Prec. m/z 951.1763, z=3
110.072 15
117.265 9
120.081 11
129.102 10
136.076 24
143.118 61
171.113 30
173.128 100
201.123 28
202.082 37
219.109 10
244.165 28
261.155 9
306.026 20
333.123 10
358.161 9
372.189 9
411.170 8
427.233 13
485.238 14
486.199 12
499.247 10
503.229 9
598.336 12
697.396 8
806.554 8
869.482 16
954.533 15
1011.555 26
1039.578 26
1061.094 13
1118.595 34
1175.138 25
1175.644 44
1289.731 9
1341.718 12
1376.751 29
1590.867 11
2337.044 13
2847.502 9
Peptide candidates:
- GISNMLDVNGLFTLSHITQLVLSHNK | 99%
Formula: C126H207N35O38S
Error: +0.3 ppm
Backbone bonds with an ion: 16 of 25
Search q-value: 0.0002
Protein: Ras suppressor protein 1 (RSU1, Q15404)
Residues: 26-51
Protein's organism: Homo sapiens
Order not fixed by the main ion series: G1-I2, S3-N4, G10-L11, T13-L14, H16-I17, T18-L20, S23-H24, N25-K26
Fragment matches:
110.072 15 Imm-H
117.265 9 ?
120.081 11 Imm-F
129.102 10 y1-H2O
136.076 24 ?
143.118 61 a2
171.113 30 b2
173.128 100 internal IS-CO
201.123 28 internal IS
202.082 37 internal SN
219.109 10 ?
244.165 28 ?
261.155 9 y2
306.026 20 ?
333.123 10 internal SNM
358.161 9 ?
372.189 9 b4
411.170 8 ?
427.233 13 ?
485.238 14 y4
486.199 12 b5-NH3
499.247 10 ?
503.229 9 b5
598.336 12 y5
697.396 8 y6
806.554 8 ?
869.482 16 y15++
954.533 15 y17++
1011.555 26 y18++
1039.578 26 y9
1061.094 13 y19++
1118.595 34 y20++
1175.138 25 y21++
1175.644 44 b22-NH3++
1289.731 9 y11
1341.718 12 ?
1376.751 29 y12
1590.867 11 y14
2337.044 13 ?
2847.502 9 ?

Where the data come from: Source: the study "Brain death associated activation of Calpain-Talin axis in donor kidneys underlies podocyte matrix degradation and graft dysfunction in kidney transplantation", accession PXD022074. The sample analysed here came from Homo sapiens. The study asks whether proteolytic degradation of podocyte cytoskeletal proteins in kidneys donated after brain death relates to post-transplant graft dysfunction. Pooled donor kidney biopsies from suboptimal and good outcome groups were separated by SDS-PAGE, and gel lanes were cut into slices for protein topography and migration analysis (PROTOMAP). Each pool was run in two aliquot lanes. Recorded for this sample: run type: fraction series; material: kidney cortex biopsy, pooled; fraction: gel slice 17. The proteins had been digested by trypsin. Mass spectrometer used: Q Exactive HF.